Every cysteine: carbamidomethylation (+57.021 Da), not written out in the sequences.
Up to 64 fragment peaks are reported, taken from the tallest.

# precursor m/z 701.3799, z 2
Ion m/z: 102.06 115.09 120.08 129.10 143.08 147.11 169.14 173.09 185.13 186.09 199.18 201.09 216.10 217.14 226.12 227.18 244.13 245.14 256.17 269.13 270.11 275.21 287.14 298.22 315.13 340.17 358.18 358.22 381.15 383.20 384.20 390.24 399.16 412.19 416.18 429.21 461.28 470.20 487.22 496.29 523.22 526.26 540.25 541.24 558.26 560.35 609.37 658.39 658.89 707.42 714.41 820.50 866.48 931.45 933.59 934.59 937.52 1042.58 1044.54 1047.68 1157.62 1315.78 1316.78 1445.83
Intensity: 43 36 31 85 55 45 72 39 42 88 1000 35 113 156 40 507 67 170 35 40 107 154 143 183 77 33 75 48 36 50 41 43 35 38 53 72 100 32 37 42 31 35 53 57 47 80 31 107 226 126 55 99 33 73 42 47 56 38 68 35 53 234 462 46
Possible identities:
  IMILYELYESK: 0.90
Calculated mass: 1400.7261 Da
Error: +13.6 ppm
Bonds covered: 5 of 10
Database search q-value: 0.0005
Observed mass: 1400.745 Da
Order not fixed by the main ion series: I1-M2, Y5-L7, Y8-S10
Ions assigned:
immonium E	102.06
y1-H2O	129.10
y1	147.11
a2	217.14
b2	245.14
b3	358.22
y4	526.26
y7	931.45
y8	1044.54
y9	1157.62

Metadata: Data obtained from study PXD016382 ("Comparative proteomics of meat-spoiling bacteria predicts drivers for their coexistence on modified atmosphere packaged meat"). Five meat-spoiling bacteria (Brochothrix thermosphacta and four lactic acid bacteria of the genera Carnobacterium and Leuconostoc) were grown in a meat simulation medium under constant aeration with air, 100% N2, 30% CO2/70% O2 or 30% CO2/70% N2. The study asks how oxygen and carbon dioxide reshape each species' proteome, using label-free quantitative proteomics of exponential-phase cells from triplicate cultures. Enzymatic digestion was performed using trypsin. Measured on Q Exactive HF-X (HCD).